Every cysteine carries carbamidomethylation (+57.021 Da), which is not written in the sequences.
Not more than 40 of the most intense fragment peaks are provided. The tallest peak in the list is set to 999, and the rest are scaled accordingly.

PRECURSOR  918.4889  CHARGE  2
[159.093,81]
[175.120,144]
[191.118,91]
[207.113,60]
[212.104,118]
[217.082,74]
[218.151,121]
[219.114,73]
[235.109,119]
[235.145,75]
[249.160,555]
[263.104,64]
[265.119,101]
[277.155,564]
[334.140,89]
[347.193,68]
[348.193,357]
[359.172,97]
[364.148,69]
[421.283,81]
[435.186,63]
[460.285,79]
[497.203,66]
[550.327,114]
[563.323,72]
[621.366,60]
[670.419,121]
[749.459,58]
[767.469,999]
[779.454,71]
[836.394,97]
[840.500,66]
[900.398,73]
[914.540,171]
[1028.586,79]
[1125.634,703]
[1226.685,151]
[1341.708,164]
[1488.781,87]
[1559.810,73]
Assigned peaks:
m/z 767.47: y7
m/z 1125.63: y10
m/z 277.16: b2
m/z 249.16: a2
m/z 348.19: b3
m/z 914.54: y8
m/z 1341.71: y12
m/z 1226.69: y11
m/z 218.15: y2
m/z 670.42: y6
m/z 235.11: int(YA)
m/z 212.10: int(PN)
m/z 550.33: int(PPLLE)
m/z 359.17: int(PNF)
m/z 191.12: int(AF-CO)
m/z 334.14: int(AFD)
m/z 1488.78: y13
m/z 421.28: int(PPLL)
m/z 1028.59: y9
m/z 217.08: int(DT)
m/z 219.11: int(AF)
m/z 1559.81: y14
m/z 563.32: y10^2
m/z 347.19: y3
m/z 497.20: int(YAFD)
m/z 263.10: int(FD)
m/z 435.19: int(AFDT)
m/z 207.11: int(YA-CO)
m/z 621.37: int(PPLLEA)
m/z 749.46: y7-H2O
Plausible peptides:
1) IYAFDTPNFPPLLEAK	highly likely, 90%
Modifications: none; Matched intensity: 87%; Cleavages seen: 11 of 15

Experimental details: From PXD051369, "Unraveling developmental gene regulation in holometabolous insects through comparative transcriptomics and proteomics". Species: Bombyx mori. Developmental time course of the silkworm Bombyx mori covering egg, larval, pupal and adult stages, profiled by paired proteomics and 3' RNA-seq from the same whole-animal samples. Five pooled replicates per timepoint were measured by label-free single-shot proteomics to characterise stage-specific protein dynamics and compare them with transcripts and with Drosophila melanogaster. Conditions of this sample: material: whole animal; time: pupa, day 3 post-pupation; stage: pupa. Proteolysis: trypsin. Peptides were fragmented with HCD and the spectra were recorded on Orbitrap Exploris 480.